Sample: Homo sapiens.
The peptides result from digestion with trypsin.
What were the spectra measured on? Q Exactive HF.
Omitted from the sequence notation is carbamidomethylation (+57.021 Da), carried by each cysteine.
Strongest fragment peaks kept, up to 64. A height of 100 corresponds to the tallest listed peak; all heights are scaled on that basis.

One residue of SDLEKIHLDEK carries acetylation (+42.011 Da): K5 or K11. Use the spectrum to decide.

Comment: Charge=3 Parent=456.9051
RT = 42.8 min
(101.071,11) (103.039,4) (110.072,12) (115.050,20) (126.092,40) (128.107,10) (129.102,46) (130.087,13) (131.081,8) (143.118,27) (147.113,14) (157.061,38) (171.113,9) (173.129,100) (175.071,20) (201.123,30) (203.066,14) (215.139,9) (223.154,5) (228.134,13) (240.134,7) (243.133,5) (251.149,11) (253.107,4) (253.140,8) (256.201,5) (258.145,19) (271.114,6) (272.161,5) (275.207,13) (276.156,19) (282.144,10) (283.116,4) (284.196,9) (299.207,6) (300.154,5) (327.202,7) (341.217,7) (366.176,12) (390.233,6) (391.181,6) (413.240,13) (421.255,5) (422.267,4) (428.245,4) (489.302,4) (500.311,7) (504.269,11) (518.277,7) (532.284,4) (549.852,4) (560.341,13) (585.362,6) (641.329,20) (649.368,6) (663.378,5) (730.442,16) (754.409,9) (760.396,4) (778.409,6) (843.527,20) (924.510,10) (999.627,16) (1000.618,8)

Compatible with y1 at 147.113, y2 at 276.156 and y4 at 504.269: K5. Not compatible: K11. K5 carries the modification: SDLEK[+42.0106]IHLDEK.

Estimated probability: 0.99
Interpreted peaks: 110.072 = immonium H, 126.092 = immonium K(ac)-NH3, 129.102 = y1-H2O, 130.087 = y1-NH3, 143.118 = immonium K(ac), 147.113 = y1, 175.071 = a2, 203.066 = b2, 258.145 = y2-H2O, 276.156 = y2, 366.176 = internal HLD, 391.181 = y3, 413.240 = internal LEK[+42.0106], 421.255 = internal K[+42.0106]IH, 504.269 = y4, 518.277 = y8-H2O++, 641.329 = y5, 754.409 = y6, 924.510 = y7